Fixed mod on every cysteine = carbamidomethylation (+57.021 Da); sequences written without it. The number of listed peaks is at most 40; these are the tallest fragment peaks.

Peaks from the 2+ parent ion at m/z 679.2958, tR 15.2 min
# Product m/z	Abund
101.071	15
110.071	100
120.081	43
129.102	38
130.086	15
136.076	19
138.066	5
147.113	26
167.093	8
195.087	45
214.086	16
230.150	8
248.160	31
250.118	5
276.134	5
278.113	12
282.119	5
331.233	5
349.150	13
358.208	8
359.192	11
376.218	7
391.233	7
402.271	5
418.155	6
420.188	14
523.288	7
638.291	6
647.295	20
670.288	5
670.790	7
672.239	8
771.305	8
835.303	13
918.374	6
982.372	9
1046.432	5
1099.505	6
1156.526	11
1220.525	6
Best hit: HGSM(+15.99)ENYFQTK
Posterior probability: 99%
Modified residues: oxidation on M4 | Formula: C58H84N16O20S | Theoretical neutral mass: 1356.5769 Da | Mass error: +0.1 ppm | Bond coverage: 8 of 10 | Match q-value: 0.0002 | Organism: Coprothermobacter proteolyticus | Measured neutral mass: 1356.577 Da | Order not shown by the fragments: M4-N6
Fragment ions:
m/z 147.113: y1
m/z 248.160: y2
m/z 376.218: y3
m/z 523.288: y4
m/z 1220.525: y10
m/z 195.087: b2
m/z 282.119: b3
m/z 672.239: b6
m/z 835.303: b7
m/z 418.155: b7^2
m/z 982.372: b8
m/z 129.102: y1-H2O
m/z 130.086: y1-NH3
m/z 230.150: y2-H2O
m/z 358.208: y3-H2O
m/z 359.192: y3-NH3
m/z 1099.505: y9-CH4SO
m/z 1156.526: y10-CH4SO
m/z 771.305: b7-CH4SO
m/z 918.374: b8-CH4SO
m/z 1046.432: b9-CH4SO
m/z 167.093: a2
m/z 647.295: p-CH4SO^2
m/z 670.288: p-H2O^2
m/z 250.118: NY-CO internal
m/z 276.134: FQ internal
m/z 278.113: NY internal
m/z 101.071: Q immonium
m/z 110.071: H immonium
m/z 120.081: F immonium
m/z 136.076: Y immonium
m/z 670.790: p-H2O^2 iso1

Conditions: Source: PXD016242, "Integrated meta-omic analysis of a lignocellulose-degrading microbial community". Sample details: organism: SEM1b microbial consortium (Ruminiclostridium thermocellum, Coprothermobacter proteolyticus, Methanothermobacter thermautotrophicus and others); material: cells from culture; medium: spruce cellulose medium; time: 23 h. Digestion protease: trypsin. Instrument used: Q Exactive. Fragmentation used: HCD.